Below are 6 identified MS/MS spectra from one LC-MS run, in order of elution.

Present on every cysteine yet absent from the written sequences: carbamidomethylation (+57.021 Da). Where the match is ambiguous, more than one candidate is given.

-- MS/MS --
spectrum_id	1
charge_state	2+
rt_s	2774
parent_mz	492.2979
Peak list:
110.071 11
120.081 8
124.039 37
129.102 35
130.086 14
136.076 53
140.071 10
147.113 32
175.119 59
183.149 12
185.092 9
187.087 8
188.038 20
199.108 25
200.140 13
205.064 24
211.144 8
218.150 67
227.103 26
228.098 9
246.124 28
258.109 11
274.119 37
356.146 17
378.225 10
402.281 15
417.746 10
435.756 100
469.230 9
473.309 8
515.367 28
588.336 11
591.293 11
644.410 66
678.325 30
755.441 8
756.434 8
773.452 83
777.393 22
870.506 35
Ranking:
  LPEEIVKR [99%]
Precursor mass error: +0.1 ppm; Explained intensity: 49%; Backbone bonds with an ion: 6 of 7; Protein's organism: Fusobacterium nucleatum
Labelled peaks: [(175.119, "y1"), (402.281, "y3"), (515.367, "y4"), (644.410, "y5"), (773.452, "y6"), (870.506, "y7"), (435.756, "y7(2+)"), (211.144, "b2"), (469.230, "b4"), (755.441, "y6-H2O"), (378.225, "y6-H2O(2+)"), (183.149, "a2"), (199.108, "internal-PE-CO"), (227.103, "internal-PE"), (356.146, "internal-PEE")]

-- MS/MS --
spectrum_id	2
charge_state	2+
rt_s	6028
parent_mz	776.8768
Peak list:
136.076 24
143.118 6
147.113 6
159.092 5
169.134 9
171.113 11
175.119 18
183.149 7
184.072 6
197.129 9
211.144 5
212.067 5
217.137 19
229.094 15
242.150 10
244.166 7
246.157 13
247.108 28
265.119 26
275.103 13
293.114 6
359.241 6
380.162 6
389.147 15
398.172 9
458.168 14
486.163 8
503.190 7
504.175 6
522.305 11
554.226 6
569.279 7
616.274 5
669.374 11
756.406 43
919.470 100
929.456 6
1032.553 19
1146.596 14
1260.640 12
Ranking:
  EYNNIYSFYLAR [99%]
Precursor mass error: +2.1 ppm; Explained intensity: 69%; Backbone bonds with an ion: 10 of 11; Protein's organism: Fusobacterium nucleatum
Labelled peaks: [(175.119, "y1"), (246.157, "y2"), (359.241, "y3"), (522.305, "y4"), (669.374, "y5"), (756.406, "y6"), (919.470, "y7"), (1032.553, "y8"), (1146.596, "y9"), (1260.640, "y10"), (293.114, "b2"), (275.103, "b2-H2O"), (389.147, "b3-H2O"), (503.190, "b4-H2O"), (504.175, "b4-NH3"), (616.274, "b5-H2O"), (265.119, "a2"), (229.094, "internal-NN"), (380.162, "internal-YSF-H2O"), (398.172, "internal-YSF"), (136.076, "imm(Y)")]

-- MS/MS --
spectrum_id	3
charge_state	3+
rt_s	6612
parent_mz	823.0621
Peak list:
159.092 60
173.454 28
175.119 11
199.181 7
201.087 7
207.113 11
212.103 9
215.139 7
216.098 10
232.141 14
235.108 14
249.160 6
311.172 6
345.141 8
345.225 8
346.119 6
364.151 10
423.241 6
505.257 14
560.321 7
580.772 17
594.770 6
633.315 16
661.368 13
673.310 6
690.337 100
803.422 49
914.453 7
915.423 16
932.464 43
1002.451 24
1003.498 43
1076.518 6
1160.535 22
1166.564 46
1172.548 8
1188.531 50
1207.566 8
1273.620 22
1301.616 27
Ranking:
  SQELGREDSWIYAEIGQCLGR [99%]
Precursor mass error: +1.9 ppm; Explained intensity: 84%; Backbone bonds with an ion: 15 of 20; Protein's organism: Fusobacterium nucleatum
Labelled peaks: [(175.119, "y1"), (232.141, "y2"), (345.225, "y3"), (505.257, "y4"), (633.315, "y5"), (690.337, "y6"), (803.422, "y7"), (932.464, "y8"), (1003.498, "y9"), (1166.564, "y10"), (216.098, "b2"), (345.141, "b3"), (915.423, "b8"), (1002.451, "b9"), (1188.531, "b10"), (594.770, "b10(2+)"), (1301.616, "b11"), (673.310, "y6-NH3"), (914.453, "y8-H2O"), (1160.535, "a10"), (1273.620, "a11"), (201.087, "internal-AE"), (207.113, "internal-YA-CO"), (235.108, "internal-YA"), (346.119, "internal-GQC"), (364.151, "internal-YAE"), (159.092, "imm(W)")]
Likely interfering peptide: KFFPNVTDEEWNDWTWQVK, 3+, precursor 823.72. Ions: b3 423.241, y4 560.321, y5 661.368, y8 1076.518, b10 1207.566

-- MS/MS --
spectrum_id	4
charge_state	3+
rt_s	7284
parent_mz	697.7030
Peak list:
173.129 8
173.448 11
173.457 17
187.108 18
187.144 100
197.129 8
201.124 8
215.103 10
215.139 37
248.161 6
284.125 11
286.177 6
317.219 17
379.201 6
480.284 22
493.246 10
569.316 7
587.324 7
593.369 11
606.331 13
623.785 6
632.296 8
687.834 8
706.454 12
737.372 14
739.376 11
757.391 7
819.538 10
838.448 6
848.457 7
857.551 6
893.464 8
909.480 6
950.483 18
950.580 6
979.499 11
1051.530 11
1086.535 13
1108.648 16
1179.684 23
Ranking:
  GAGTGLTGAAVAITGGVMLNMTK [90%]
Precursor mass error: +0.4 ppm; Explained intensity: 21%; Backbone bonds with an ion: 9 of 22; Protein's organism: Fusobacterium nucleatum
Labelled peaks: [(248.161, "y2"), (379.201, "y3"), (493.246, "y4"), (606.331, "y5"), (737.372, "y6"), (893.464, "y8"), (950.483, "y9"), (1051.530, "y10"), (757.391, "b10"), (739.376, "b10-H2O"), (838.448, "b11-H2O"), (909.480, "b12-H2O")]
Likely interfering peptide: TLAGTMLLIYGIK, 2+, precursor 697.41. Ions: b2 215.139, b3 286.177, y3 317.219, y4 480.284, y5 593.369, y6 706.454, y7 819.538, y8 950.580, y10 1108.648, y11 1179.684

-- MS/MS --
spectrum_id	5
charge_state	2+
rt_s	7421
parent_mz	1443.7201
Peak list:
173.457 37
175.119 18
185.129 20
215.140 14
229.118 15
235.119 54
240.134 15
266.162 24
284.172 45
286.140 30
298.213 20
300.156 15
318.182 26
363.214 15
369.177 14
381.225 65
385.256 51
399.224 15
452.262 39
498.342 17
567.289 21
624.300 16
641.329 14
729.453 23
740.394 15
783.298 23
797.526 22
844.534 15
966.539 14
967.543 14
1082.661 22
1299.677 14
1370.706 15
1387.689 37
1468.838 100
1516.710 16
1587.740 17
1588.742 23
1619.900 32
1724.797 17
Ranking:
  FGIVEGLMTTIHAYTNDQNTLDAPHK [90%]
Precursor mass error: +8.3 ppm; Explained intensity: 39%; Backbone bonds with an ion: 8 of 25; Protein's organism: Fusobacterium nucleatum
Labelled peaks: [(284.172, "y2"), (381.225, "y3"), (452.262, "y4"), (567.289, "y5"), (1516.710, "y13"), (1587.740, "y14"), (1724.797, "y15"), (318.182, "b3"), (1299.677, "b12"), (1370.706, "b13"), (266.162, "y2-H2O"), (363.214, "y3-H2O"), (286.140, "internal-VEG"), (300.156, "internal-EGL"), (399.224, "internal-GIVE"), (1588.742, "y14 iso1")]

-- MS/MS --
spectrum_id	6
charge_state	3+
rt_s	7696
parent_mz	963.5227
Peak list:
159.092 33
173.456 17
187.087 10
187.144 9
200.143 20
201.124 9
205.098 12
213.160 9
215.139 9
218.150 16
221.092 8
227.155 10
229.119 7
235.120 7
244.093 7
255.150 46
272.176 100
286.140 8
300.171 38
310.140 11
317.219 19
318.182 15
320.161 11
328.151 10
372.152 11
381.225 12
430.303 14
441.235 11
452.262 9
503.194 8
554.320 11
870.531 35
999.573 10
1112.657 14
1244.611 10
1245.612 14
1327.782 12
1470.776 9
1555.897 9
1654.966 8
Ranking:
  WLYGVMNEQIVDLSKLEPETIIVAK [90%]
Precursor mass error: +2.0 ppm; Explained intensity: 69%; Backbone bonds with an ion: 10 of 24; Protein's organism: Fusobacterium nucleatum
Labelled peaks: [(218.150, "y2"), (317.219, "y3"), (430.303, "y4"), (870.531, "y8"), (999.573, "y9"), (1112.657, "y10"), (1327.782, "y12"), (1555.897, "y14"), (1654.966, "y15"), (300.171, "b2"), (201.124, "y2-NH3"), (272.176, "a2"), (187.144, "internal-TI-CO"), (213.160, "internal-IV"), (215.139, "internal-TI"), (221.092, "internal-YG"), (229.119, "internal-DL"), (244.093, "internal-NE"), (310.140, "internal-PET-H2O"), (320.161, "internal-YGV"), (328.151, "internal-PET"), (372.152, "internal-NEQ"), (441.235, "internal-PETI"), (503.194, "internal-MNEQ"), (554.320, "internal-PETII"), (159.092, "imm(W)")]

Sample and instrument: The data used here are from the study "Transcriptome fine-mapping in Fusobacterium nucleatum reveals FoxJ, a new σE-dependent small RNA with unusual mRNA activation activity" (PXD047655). Organism: Fusobacterium nucleatum subsp. nucleatum ATCC 23726. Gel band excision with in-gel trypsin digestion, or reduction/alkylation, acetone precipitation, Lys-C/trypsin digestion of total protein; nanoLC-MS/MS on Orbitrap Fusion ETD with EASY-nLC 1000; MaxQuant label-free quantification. Sample conditions: strain: ATCC 23726; material: cells; genome: NZ_CP028109.1. The sample was digested using trypsin. MS2 spectra: HCD, acquired on Orbitrap Fusion.